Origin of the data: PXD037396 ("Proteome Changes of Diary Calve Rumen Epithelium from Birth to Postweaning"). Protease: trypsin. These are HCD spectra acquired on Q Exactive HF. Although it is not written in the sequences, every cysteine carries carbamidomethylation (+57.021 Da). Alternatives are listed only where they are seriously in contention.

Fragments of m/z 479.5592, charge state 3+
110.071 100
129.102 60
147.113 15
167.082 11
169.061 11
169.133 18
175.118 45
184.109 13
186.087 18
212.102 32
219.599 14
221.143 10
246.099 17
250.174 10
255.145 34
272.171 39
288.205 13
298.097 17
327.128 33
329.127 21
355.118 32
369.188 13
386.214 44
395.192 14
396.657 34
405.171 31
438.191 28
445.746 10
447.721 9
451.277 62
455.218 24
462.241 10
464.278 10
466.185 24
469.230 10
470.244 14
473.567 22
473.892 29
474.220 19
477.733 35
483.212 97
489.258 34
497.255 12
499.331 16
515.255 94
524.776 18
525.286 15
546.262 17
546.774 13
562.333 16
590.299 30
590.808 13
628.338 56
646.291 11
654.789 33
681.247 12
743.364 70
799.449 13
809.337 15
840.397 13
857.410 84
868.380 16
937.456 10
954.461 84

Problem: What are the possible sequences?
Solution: KGCHPNDIENPR
Estimated confidence: 99%
Next best: n/a

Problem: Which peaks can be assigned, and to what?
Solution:
* 110.07 = imm(H)
* 175.12 = y1
* 184.11 = int. PN-CO
* 212.10 = int. PN
* 255.15 = y2-NH3
* 272.17 = y2
* 298.10 = int. CH
* 327.13 = int. PND
* 329.13 = b3-NH3
* 355.12 = int. GCH
* 369.19 = y3-NH3
* 386.21 = y3
* 396.66 = b7-NH3^2
* 405.17 = b7^2
* 455.22 = a4
* 466.19 = b4-NH3
* 477.73 = y8^2
* 483.21 = b4
* 515.26 = y4
* 546.26 = y9^2
* 628.34 = y5
* 654.79 = y11^2
* 743.36 = y6
* 809.34 = b7
* 857.41 = y7
* 954.46 = y8

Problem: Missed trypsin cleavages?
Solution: 1: after K1.

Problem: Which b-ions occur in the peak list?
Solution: b4 and b7.

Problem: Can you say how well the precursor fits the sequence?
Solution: Expected m/z 479.5615; deviation -4.8 ppm.